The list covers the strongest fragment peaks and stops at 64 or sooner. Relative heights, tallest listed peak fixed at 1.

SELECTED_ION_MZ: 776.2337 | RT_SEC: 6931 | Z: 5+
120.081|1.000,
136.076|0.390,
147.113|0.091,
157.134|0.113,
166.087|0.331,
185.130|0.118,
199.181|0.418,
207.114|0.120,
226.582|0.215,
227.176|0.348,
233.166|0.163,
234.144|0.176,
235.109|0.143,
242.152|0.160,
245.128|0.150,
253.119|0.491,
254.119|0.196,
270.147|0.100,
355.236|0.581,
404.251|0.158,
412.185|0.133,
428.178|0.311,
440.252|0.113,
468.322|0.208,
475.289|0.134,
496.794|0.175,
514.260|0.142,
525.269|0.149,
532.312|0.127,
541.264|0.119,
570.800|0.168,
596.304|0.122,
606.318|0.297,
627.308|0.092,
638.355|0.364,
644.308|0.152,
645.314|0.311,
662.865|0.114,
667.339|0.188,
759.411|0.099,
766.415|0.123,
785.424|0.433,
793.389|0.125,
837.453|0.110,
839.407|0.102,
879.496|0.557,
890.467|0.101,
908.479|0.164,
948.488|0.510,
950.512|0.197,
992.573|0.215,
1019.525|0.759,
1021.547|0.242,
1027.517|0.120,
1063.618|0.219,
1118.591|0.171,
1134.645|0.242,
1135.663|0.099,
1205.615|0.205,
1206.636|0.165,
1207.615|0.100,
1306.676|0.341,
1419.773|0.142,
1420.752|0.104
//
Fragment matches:
* 147.113 = y1+ +K
* 234.144 = y2+ +S
* 404.251 = y4+ +GL
* 475.289 = y5+ +A
* 638.355 = y6+ +Y
* 785.424 = y7+ +F
* 948.488 = y8+ +Y
* 1019.525 = y9+ +A
* 1118.591 = y10+ +V
* 1205.615 = y11+ +S
* 1306.676 = y12+ +T
* 1419.773 = y13+ +L
* 227.176 = b2+ +II
* 355.236 = b3+ +Q
* 468.322 = b4+ +L
* 879.496 = b8+
* 992.573 = b9+ +L
* 1063.618 = b10+ +A
* 1134.645 = b11+ +A
* 199.181 = a2+
* 157.134 = LA-CO internal
* 185.130 = LA internal
* 207.114 = AY-CO internal
* 235.109 = AY internal
* 242.152 = IQ internal
* 270.147 = APT internal
* 412.185 = PQGE internal
* 428.178 = PTND internal
* 525.269 = PQGEL internal
* 541.264 = PTNDI internal
* 596.304 = PQGELA internal
* 120.081 = Imm-F
* 136.076 = Imm-Y
Candidates: {"IIQLPQGELAAPTNDINTTVALALLTSVAYFYAGLSK": "99%"}
Chemical formula: C178H286N42O54 | Monoisotopic mass: 3876.0925 Da | Intensity explained: 64% | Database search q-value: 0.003 | Protein match: ATP synthase subunit a, chloroplastic (atpI, P56758) | Species: Arabidopsis thaliana

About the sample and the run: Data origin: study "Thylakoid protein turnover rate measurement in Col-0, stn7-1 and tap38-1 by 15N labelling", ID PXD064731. The sample derives from Arabidopsis thaliana. The study asks how state transitions affect thylakoid protein turnover in Arabidopsis. In vivo 15N labelling was used to measure turnover rates in wild type Col-0 and in stn7-1 and tap38-1 knockout mutants, which are locked in State I and State II respectively. Only two wild-type runs, at labelling time points T0 and T1, are present here. Digestion enzyme: trypsin. How were the spectra acquired? On Orbitrap Exploris 240, using HCD.